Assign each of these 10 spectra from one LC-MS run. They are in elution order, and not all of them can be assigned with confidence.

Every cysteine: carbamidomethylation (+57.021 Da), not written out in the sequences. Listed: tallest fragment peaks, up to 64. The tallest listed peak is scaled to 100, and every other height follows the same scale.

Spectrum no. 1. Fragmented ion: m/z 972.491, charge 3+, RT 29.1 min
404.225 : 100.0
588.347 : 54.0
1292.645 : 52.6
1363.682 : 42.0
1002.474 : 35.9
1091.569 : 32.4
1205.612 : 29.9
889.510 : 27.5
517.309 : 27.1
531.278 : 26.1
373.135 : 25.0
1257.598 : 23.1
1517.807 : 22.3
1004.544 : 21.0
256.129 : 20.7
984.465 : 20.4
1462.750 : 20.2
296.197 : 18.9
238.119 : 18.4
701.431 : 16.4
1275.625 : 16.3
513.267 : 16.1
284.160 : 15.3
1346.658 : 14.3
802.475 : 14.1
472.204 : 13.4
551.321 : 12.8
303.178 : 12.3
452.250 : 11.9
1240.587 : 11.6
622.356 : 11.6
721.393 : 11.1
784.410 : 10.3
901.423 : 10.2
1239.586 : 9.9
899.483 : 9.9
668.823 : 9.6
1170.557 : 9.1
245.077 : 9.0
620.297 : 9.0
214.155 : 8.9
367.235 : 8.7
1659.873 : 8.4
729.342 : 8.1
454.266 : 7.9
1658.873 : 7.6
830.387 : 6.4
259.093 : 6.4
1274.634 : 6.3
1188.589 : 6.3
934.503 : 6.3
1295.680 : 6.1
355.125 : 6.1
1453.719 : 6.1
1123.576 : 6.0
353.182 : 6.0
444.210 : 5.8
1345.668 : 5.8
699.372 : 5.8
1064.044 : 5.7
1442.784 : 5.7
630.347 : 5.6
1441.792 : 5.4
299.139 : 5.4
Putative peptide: no peptide assigned

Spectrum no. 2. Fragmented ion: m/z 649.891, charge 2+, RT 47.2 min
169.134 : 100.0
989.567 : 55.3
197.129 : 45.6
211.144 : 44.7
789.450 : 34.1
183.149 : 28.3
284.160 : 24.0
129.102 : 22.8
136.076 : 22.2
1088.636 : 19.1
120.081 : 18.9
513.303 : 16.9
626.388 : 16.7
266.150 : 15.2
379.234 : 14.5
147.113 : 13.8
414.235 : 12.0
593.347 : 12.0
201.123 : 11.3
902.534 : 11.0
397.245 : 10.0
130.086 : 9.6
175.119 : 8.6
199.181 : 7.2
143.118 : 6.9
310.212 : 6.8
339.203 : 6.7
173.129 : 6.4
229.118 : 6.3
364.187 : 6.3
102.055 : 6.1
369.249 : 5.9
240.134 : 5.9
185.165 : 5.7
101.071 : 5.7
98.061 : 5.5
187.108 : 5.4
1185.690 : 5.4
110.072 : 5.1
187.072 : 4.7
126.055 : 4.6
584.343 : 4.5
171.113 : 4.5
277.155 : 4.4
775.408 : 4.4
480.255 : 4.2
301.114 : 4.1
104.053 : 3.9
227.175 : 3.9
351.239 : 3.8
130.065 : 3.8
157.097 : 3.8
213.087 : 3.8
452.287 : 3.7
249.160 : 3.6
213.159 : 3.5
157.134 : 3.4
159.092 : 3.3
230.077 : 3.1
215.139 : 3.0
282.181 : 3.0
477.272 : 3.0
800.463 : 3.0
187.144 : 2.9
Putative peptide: no reliable match

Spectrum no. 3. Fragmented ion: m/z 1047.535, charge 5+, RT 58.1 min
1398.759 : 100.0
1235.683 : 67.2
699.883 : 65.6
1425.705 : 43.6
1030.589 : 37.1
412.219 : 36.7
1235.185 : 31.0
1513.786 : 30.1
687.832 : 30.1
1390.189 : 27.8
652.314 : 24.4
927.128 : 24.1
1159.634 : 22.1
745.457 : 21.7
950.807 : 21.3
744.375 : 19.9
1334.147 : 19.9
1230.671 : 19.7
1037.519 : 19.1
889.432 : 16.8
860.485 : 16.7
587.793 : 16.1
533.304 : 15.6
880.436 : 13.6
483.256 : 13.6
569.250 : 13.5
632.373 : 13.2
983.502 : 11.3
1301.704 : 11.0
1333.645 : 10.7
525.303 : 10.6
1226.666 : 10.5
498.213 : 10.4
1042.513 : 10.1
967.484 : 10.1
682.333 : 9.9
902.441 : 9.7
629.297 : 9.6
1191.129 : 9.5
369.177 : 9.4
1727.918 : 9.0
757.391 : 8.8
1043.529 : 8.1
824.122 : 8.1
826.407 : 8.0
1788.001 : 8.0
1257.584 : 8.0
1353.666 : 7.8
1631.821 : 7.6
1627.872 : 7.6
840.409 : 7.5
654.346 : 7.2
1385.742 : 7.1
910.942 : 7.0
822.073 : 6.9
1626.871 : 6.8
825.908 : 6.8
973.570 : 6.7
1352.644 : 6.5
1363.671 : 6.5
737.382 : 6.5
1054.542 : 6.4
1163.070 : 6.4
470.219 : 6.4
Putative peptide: no confident match

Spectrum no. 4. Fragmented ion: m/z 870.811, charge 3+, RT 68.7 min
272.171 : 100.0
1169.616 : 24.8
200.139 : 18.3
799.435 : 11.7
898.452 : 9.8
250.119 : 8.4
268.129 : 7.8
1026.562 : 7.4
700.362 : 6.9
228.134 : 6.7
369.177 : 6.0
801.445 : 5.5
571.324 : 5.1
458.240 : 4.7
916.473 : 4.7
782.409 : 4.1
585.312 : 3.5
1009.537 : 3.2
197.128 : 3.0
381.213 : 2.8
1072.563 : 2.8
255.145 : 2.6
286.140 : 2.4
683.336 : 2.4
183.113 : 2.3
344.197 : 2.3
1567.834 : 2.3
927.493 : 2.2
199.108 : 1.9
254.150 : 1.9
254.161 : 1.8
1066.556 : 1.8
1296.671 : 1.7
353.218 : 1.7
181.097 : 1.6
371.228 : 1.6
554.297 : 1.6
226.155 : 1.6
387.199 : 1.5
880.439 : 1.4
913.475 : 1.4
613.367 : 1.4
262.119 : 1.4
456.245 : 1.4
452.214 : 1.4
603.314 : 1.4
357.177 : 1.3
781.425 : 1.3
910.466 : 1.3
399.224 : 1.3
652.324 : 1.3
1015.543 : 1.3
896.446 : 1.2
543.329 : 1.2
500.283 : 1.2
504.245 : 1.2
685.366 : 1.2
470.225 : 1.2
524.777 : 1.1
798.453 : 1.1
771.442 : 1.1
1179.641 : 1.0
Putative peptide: no reliable match

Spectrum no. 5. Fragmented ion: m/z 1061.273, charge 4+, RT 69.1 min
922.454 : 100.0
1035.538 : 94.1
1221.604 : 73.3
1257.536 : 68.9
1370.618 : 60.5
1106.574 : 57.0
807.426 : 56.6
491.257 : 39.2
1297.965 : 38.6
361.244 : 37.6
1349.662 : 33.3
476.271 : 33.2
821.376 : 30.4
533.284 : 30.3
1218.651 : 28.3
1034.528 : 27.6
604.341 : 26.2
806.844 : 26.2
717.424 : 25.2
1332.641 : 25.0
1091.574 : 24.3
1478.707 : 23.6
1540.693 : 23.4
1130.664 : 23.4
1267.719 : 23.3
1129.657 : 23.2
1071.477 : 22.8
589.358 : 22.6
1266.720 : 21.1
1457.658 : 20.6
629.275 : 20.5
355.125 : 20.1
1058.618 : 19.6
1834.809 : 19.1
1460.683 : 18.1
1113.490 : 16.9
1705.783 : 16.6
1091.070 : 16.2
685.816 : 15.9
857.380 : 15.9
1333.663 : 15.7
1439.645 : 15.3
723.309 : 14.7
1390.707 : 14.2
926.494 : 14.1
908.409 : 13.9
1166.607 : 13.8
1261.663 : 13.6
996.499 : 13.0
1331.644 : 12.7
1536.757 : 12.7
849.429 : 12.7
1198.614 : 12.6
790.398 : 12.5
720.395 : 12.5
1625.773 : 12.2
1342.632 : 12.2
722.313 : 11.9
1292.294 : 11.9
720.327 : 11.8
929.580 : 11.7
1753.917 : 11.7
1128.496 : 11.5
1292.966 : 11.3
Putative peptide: none found

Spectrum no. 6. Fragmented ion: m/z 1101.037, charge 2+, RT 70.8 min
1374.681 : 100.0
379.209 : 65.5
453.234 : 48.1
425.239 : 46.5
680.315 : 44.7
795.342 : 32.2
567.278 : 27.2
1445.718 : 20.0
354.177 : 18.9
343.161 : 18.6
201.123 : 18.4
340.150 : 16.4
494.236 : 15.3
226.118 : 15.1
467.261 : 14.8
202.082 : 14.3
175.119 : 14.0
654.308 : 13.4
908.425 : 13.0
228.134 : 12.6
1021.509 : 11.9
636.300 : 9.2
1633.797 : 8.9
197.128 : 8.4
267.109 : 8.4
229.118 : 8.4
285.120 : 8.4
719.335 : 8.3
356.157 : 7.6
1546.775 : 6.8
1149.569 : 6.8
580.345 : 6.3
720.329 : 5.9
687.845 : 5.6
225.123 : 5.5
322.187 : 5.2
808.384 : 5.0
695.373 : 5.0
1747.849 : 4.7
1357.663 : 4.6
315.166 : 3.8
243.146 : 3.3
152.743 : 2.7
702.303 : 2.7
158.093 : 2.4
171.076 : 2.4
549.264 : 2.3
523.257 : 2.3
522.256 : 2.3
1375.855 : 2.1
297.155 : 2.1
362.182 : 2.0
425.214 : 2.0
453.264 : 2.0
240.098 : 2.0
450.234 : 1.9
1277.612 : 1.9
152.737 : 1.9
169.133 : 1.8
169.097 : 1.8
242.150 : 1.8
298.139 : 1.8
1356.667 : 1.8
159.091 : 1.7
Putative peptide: [Gln->pyro-Glu]-QLDEWTISTMSPKYYTVR
Confidence: 25%
Alternative assignments: something else (75%)
Fragment matches: 158.093 y1-NH3, 159.091 W immonium, 175.119 y1, 197.128 a2, 225.123 b2, 340.150 b3

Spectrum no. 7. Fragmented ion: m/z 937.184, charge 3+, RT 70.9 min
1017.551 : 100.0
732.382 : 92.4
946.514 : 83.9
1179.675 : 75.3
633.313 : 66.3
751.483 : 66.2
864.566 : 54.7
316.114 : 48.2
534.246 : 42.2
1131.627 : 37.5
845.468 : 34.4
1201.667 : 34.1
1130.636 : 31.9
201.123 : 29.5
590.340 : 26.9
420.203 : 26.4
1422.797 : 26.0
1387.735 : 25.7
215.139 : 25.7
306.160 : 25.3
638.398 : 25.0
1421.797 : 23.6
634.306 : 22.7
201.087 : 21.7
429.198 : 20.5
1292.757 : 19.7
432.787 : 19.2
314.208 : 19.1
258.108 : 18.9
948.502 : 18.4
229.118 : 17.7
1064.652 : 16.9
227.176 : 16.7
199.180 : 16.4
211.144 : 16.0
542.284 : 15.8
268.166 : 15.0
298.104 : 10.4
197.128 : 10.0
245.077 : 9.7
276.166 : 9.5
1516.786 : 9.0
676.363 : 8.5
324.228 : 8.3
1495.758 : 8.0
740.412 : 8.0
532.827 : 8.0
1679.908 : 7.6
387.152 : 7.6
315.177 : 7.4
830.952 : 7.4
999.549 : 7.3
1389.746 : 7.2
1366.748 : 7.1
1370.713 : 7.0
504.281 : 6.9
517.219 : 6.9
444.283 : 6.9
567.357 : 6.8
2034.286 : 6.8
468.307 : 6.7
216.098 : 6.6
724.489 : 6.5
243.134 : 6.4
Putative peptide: no reliable match
Some peaks fit a peptide that may have been co-isolated: ASRPLLIIAEDIEGEALATLVVNNMR (3+, m/z 936.85): 306.160 y2, 315.177 b3, 420.203 y3, 534.246 y4, 633.313 y5, 638.398 b6, 732.382 y6, 751.483 b7, 845.468 y7, 864.566 b8, 946.514 y8, 1017.551 y9, 1064.652 b10, 1130.636 y10, 1179.675 b11, 1201.667 y11, 1292.757 b12, 1387.735 y13, 1421.797 b13, 1516.786 y14

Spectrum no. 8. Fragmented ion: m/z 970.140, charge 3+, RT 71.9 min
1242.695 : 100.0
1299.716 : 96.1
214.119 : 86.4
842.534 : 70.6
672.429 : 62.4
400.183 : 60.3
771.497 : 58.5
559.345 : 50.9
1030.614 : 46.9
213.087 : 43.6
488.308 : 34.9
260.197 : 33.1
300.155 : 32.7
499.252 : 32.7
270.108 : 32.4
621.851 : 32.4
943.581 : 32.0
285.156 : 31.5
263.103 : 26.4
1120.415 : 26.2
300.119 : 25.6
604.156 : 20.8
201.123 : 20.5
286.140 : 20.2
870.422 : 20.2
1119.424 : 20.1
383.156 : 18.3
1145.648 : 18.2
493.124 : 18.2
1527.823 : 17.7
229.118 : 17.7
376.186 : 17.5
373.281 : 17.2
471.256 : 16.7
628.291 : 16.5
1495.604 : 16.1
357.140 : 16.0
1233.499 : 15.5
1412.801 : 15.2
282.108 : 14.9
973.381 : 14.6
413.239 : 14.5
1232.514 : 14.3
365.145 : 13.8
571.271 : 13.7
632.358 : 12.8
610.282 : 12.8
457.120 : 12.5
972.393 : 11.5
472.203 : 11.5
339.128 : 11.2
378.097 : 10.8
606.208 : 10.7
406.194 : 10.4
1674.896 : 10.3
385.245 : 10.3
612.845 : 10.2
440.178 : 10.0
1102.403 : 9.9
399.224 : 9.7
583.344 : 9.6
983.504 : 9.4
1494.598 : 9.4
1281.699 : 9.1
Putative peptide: unidentified
Some peaks fit a peptide that may have been co-isolated: NVADVQDDDM[Oxidation]IFDLGPDSTAVLADIIK (3+, m/z 969.47): 214.119 b2, 260.197 y2, 285.156 b3, 373.281 y3, 400.183 b4, 488.308 y4, 499.252 b5, 559.345 y5, 672.429 y6, 771.497 y7, 842.534 y8, 943.581 y9, 972.393 b9, 1030.614 y10, 1119.424 b10, 1145.648 y11, 1232.514 b11, 1242.695 y12, 1299.716 y13, 1412.801 y14, 1494.598 b13, 1527.823 y15, 1674.896 y16

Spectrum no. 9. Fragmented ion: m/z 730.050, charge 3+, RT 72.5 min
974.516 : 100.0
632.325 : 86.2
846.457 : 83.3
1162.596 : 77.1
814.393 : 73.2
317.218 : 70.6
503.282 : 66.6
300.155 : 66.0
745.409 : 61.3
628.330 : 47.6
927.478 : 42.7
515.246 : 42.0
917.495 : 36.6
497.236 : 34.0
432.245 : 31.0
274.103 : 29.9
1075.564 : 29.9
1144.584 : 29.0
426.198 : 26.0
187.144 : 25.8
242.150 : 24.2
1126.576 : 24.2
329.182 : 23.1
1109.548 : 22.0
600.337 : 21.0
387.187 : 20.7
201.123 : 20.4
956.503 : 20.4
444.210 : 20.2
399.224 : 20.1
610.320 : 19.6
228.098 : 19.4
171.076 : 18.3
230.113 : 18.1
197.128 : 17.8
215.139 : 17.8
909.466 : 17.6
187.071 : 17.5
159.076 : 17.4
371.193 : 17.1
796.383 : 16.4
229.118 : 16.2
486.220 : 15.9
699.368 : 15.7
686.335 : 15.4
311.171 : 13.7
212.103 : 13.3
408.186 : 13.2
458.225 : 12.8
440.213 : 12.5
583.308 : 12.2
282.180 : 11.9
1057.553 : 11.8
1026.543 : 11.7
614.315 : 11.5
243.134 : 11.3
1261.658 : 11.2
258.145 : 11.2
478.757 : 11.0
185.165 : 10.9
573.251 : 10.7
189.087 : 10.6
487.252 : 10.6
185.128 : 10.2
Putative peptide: none found

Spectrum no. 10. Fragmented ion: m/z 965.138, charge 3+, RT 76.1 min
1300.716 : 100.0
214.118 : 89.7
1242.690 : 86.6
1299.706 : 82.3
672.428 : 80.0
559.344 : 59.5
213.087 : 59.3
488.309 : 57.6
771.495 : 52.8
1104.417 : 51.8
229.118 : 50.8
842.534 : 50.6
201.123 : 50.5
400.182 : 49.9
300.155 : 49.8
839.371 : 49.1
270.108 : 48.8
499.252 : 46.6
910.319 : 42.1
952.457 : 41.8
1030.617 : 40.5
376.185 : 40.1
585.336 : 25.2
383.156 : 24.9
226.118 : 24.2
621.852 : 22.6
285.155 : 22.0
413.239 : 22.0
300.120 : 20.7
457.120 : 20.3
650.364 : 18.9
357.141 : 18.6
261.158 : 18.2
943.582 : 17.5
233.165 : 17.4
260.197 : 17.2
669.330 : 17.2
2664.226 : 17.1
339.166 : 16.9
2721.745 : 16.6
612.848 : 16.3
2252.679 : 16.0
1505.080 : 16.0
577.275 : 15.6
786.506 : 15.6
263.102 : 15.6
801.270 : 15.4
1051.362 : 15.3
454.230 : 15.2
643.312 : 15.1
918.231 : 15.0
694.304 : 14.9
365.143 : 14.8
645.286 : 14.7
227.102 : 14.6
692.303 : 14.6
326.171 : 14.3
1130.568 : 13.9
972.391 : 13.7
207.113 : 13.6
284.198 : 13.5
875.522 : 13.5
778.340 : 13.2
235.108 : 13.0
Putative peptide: LYNDSVLVGFAGSTADAFILFDLCER
Confidence: 60%
Alternative assignments: something else (40%)
Fragment matches: 577.275 y4, 692.303 y5, 839.371 y6, 952.457 y7

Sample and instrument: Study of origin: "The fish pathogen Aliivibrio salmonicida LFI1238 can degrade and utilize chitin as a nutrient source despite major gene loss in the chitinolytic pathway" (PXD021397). Biological source: Aliivibrio salmonicida LFI1238. The sample: strain: LFI1238; medium: minimal medium with 1% beta-chitin as sole carbon source; time: mid-exponential phase. The protease here was trypsin. Mass spectrometer: Q Exactive. Fragmentation method: HCD.